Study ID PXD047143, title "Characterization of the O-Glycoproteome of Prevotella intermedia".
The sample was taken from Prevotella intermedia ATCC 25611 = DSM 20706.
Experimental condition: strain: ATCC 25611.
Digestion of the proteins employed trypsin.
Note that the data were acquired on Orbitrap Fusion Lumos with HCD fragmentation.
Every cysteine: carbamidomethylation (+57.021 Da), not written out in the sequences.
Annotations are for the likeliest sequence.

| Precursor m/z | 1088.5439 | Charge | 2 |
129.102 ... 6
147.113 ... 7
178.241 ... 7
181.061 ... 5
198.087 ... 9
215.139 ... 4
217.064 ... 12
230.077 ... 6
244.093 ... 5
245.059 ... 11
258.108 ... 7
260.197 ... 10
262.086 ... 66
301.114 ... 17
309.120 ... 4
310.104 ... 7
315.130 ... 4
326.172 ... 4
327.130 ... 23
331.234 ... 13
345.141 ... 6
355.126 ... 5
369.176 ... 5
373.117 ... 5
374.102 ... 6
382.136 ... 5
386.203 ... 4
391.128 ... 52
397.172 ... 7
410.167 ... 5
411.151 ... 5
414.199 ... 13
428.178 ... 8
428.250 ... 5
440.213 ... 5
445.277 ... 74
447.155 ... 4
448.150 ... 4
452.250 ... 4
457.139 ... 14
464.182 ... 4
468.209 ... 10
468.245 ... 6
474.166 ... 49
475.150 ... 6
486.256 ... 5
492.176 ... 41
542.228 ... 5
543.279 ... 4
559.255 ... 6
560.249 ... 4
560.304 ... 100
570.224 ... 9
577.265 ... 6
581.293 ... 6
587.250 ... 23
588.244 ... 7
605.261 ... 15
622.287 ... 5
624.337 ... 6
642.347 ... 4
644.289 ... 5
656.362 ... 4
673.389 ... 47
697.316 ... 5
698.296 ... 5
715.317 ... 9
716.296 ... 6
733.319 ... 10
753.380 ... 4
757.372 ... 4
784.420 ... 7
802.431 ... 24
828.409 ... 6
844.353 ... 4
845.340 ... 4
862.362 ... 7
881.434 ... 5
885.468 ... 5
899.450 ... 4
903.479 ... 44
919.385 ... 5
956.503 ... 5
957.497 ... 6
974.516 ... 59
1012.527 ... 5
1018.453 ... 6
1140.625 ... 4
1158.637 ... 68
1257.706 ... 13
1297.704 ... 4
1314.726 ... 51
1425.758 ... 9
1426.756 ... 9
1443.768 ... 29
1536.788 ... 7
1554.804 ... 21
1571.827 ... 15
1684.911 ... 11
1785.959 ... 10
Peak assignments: 147.113 y1 +K | 260.197 y2 +L | 331.234 y3 +A | 445.277 y4 +N | 560.304 y5 +N[+0.9840] | 673.389 y6 +I | 802.431 y7 +E | 903.479 y8 +T | 974.516 y9 +A | 1158.637 y11 +AL | 1257.706 y12 +V | 1314.726 y13 +G | 1443.768 y14 +E | 1571.827 y15 +Q | 1684.911 y16 +L | 1785.959 y17 +T | 262.086 b2 +M[+15.9949]N | 391.128 b3 +E | 492.176 b4 +T | 605.261 b5 +L | 733.319 b6 +Q | 862.362 b7 +E | 919.385 b8 +G | 1018.453 b9 +V | 129.102 y1-H2O | 428.250 y4-NH3 | 543.279 y5-NH3 | 656.362 y6-NH3 | 784.420 y7-H2O | 885.468 y8-H2O | 956.503 y9-H2O | 957.497 y9-NH3 | 1140.625 y11-H2O | 1297.704 y13-NH3 | 1425.758 y14-H2O | 1426.756 y14-NH3 | 1554.804 y15-NH3 | 198.087 b2-CH4SO | 245.059 b2-NH3 | 327.130 b3-CH4SO | 373.117 b3-H2O | 374.102 b3-NH3 | 428.178 b4-CH4SO | 474.166 b4-H2O | 475.150 b4-NH3 | 587.250 b5-H2O | 716.296 b6-NH3 | 844.353 b7-H2O | 845.340 b7-NH3 | 464.182 a4 | 577.265 a5 | 215.139 TL internal | 230.077 N[+0.9840]N internal | 244.093 NE internal | 258.108 QE internal | 301.114 N[+0.9840]NA internal | 315.130 QEG internal | 345.141 NET internal | 414.199 QEGV internal
Candidate: M[+15.9949]NETLQEGVALATEIN[+0.9840]NALK (0.98)
Modified residues: oxidation on M1 and deamidation on N16 | Precursor mass error: +0.2 ppm | Bonds covered: 17 of 19 | From protein: Triosephosphate isomerase (tpiA, A0A2M8TS90) | Taxon: Prevotella intermedia | Precursor neutral mass: 2175.073 Da